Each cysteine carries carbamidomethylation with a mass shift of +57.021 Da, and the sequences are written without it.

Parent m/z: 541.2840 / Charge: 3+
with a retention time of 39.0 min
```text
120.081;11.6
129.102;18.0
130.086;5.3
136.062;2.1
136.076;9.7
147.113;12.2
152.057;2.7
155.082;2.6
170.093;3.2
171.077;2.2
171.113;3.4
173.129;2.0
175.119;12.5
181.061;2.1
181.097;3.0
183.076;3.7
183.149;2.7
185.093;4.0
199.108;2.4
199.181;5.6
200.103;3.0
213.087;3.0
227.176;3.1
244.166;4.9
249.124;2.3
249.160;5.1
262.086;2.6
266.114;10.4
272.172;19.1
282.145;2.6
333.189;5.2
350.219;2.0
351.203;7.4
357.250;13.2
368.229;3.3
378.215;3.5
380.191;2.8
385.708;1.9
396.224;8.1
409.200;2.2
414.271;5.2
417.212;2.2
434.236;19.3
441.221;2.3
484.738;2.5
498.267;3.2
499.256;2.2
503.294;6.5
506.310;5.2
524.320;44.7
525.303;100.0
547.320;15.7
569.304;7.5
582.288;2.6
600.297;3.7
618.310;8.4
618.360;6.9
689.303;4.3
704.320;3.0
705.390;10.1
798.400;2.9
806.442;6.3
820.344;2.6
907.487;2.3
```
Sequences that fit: {"KADTTTPTTSAITASR": "almost certain, 99%"}
Chemical formula: C66H116N20O27 | Theoretical neutral mass: 1620.8319 Da | Error: -1.1 ppm | Intensity explained: 20% | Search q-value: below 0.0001 | Neutral mass: 1620.830 Da | Residues the ladder does not order: K1-T6, A14-S15
Interpreted peaks:
```text
120.081;11.6 "?"
129.102;18.0 "?"
130.086;5.3 "?"
136.062;2.1 "?"
136.076;9.7 "?"
147.113;12.2 "?"
152.057;2.7 "?"
155.082;2.6 "?"
170.093;3.2 "?"
171.077;2.2 "?"
171.113;3.4 "?"
173.129;2.0 "?"
175.119;12.5 "y1"
181.061;2.1 "?"
181.097;3.0 "?"
183.076;3.7 "?"
183.149;2.7 "?"
185.093;4.0 "?"
199.108;2.4 "?"
199.181;5.6 "?"
200.103;3.0 "?"
213.087;3.0 "?"
227.176;3.1 "?"
244.166;4.9 "?"
249.124;2.3 "?"
249.160;5.1 "?"
262.086;2.6 "?"
266.114;10.4 "?"
272.172;19.1 "?"
282.145;2.6 "?"
333.189;5.2 "y3"
350.219;2.0 "?"
351.203;7.4 "?"
357.250;13.2 "?"
368.229;3.3 "?"
378.215;3.5 "?"
380.191;2.8 "?"
385.708;1.9 "?"
396.224;8.1 "?"
409.200;2.2 "?"
414.271;5.2 "?"
417.212;2.2 "y4-NH3"
434.236;19.3 "y4"
441.221;2.3 "?"
484.738;2.5 "?"
498.267;3.2 "?"
499.256;2.2 "b5-H2O"
503.294;6.5 "?"
506.310;5.2 "?"
524.320;44.7 "?"
525.303;100.0 "?"
547.320;15.7 "y5"
569.304;7.5 "?"
582.288;2.6 "?"
600.297;3.7 "b6-H2O"
618.310;8.4 "b6"
618.360;6.9 "y6"
689.303;4.3 "?"
704.320;3.0 "?"
705.390;10.1 "y7"
798.400;2.9 "b8-H2O"
806.442;6.3 "y8"
820.344;2.6 "?"
907.487;2.3 "y9"
```

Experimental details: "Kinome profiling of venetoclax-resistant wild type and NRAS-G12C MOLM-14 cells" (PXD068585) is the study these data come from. Taxonomy: Homo sapiens. Sample details: strain: MOLM-14; material: cells; genotype: NRAS G12C; extract: multiplexed kinase inhibitor bead enrichment. Digestion enzyme: trypsin. Data were collected with HCD fragmentation on Q Exactive HF.